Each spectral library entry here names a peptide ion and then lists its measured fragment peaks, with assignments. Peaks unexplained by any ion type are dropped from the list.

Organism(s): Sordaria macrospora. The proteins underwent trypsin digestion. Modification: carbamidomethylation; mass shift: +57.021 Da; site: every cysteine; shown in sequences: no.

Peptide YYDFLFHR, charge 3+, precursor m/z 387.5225
    86.097=10.1 (immonium L/I)
    110.072=2.8 (immonium H)
    120.081=18.6 (immonium F)
    136.076=100.0 (immonium Y)
    175.119=11.7 (y1)
    235.107=14.7 (internal DF-CO)
    251.102=4.6 (internal YD-CO)
    263.103=6.2 (internal DF)
    279.097=8.1 (internal YD)
    285.135=1.7 (internal FH)
    286.668=1.8 (y4²⁺)
    295.151=1.8 (y2-NH3)
    299.139=10.9 (a2)
    312.177=9.8 (y2)
    327.134=1.4 (b2)
    360.204=2.1 (y5²⁺)
    417.715=1.7 (y6²⁺)
    426.165=3.0 (internal YDF)
    442.160=3.6 (b3)
    442.221=1.5 (y3-NH3)
    459.246=31.5 (y3)
    572.330=20.5 (y4)
    719.399=13.2 (y5)
    834.427=11.0 (y6)
Confidence: high, 99%

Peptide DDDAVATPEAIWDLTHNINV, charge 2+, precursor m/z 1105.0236
    231.062=15.5 (b2)
    232.129=6.4 (y2)
    286.140=14.0 (internal DAV)
    298.140=6.8 (internal PEA)
    302.098=17.2 (internal DDA)
    346.088=69.2 (b3)
    389.129=8.2 (a4)
    399.116=10.4 (b4-H2O)
    401.168=11.6 (internal DDAV)
    417.125=100.0 (b4)
    516.194=32.1 (b5)
    587.231=24.1 (b6)
    596.315=20.2 (y5)
    670.267=17.2 (b7-H2O)
    688.278=19.0 (b7)
    697.366=10.7 (y6)
    712.326=6.6 (internal PEAIWD)
    810.451=10.1 (y7)
    908.448=7.2 (y8-NH3)
    925.474=11.7 (y8)
    1111.555=22.6 (y9)
    1504.744=30.8 (y13-NH3)
    1521.779=37.8 (y13)
    1605.789=6.5 (y14-NH3)
    1622.820=14.0 (y14)
    1623.823=16.9 (y14 13C)
    1676.829=17.8 (y15-NH3)
    1693.845=9.1 (y15)
Confidence: high, 99%

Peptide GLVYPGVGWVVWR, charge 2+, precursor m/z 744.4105
    136.076=23.8 (immonium Y)
    143.118=5.3 (a2)
    155.081=5.6 (internal PG)
    159.092=2.8 (immonium W)
    171.113=18.0 (b2)
    175.119=4.0 (y1)
    254.150=4.5 (internal PGV)
    270.181=31.3 (b3)
    311.172=1.6 (internal PGVG)
    318.144=1.2 (internal YPG)
    361.200=3.0 (y2)
    460.268=2.2 (y3)
    497.253=2.3 (internal PGVGW)
    528.293=7.8 (y9²⁺)
    559.333=4.0 (y4)
    596.316=1.5 (internal PGVGWV)
    609.827=3.1 (y10²⁺)
    802.440=20.3 (y6)
    901.500=6.0 (y7)
    958.526=21.3 (y8)
    1038.558=1.5 (y9-NH3)
    1055.577=100.0 (y9)
    1218.636=18.3 (y10)
Confidence: high, 99%

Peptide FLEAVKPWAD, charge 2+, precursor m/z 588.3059
    84.081=7.9 (immonium K-NH3)
    86.097=59.2 (immonium L/I)
    102.055=4.5 (immonium E)
    120.081=82.3 (immonium F)
    134.045=6.1 (y1)
    159.091=6.2 (immonium W)
    201.087=6.3 (internal EA)
    205.082=3.8 (y2)
    215.138=6.0 (internal LE-CO)
    228.171=6.0 (internal VK)
    233.165=100.0 (a2)
    243.134=6.8 (internal LE)
    256.144=4.3 (internal PW-CO)
    261.159=34.3 (b2)
    284.138=22.2 (internal PW)
    300.155=6.3 (internal EAV)
    314.171=2.6 (internal LEA)
    355.175=9.8 (internal PWA)
    390.202=6.6 (b3)
    461.237=3.4 (b4)
    483.269=7.6 (internal KPWA)
    488.213=48.6 (y4)
    598.294=2.0 (y5-H2O)
    616.308=21.3 (y5)
    786.411=16.4 (y7)
    897.441=10.9 (y8-H2O)
    915.457=24.7 (y8)
    1028.532=2.8 (y9)
Confidence: high, 99%